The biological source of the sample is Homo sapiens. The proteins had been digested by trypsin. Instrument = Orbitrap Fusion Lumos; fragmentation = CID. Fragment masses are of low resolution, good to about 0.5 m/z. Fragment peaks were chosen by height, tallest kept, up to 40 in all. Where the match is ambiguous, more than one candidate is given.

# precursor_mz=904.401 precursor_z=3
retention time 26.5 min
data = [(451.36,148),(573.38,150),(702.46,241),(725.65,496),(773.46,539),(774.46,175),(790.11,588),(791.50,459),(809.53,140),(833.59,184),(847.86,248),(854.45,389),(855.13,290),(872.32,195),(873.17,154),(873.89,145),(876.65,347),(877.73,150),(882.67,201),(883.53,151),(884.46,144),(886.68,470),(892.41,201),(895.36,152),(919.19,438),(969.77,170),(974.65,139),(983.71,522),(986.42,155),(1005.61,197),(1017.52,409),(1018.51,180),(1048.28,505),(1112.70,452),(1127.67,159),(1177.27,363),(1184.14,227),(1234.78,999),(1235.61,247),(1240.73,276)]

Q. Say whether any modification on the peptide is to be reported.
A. Yes. On the peptide: a TMTpro tag on K11.

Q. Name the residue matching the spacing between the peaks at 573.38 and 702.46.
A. Difference 129.08, in line with glutamate (E) (residue mass 129.04).

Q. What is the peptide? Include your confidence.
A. NEDEEEEEEEK(tmtpro)DEAEDLLGR
Confidence: confident

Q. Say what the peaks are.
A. 573.38: y5, 702.46: y6, 725.65: y10²⁺, 773.46: y7, 774.46: y7 iso1, 790.11: y11²⁺, 847.86: b11²⁺, 854.45: y12²⁺, 919.19: y13²⁺, 969.77: b13²⁺, 974.65: y14-H2O²⁺, 983.71: y14²⁺, 986.42: b8-H2O, 1005.61: b14²⁺, 1017.52: y9, 1018.51: y9 iso1, 1048.28: y15²⁺, 1112.70: y16²⁺, 1127.67: b16²⁺, 1177.27: y17²⁺, 1184.14: b17²⁺, 1234.78: y18²⁺, 1240.73: b18²⁺

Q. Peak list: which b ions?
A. b11, b13, b14, b16, b17 and b18.

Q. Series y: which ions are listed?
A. y5, y6, y7, y9, y10, y11, y12, y13, y14, y15, y16, y17 and y18.

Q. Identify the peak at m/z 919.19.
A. The peak at m/z 919.19 is assigned to y13²⁺, which represents the last 13 residues (EEEKDEAEDLLGR), charge 2+.

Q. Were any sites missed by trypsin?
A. 1, on the C-terminal side of K11.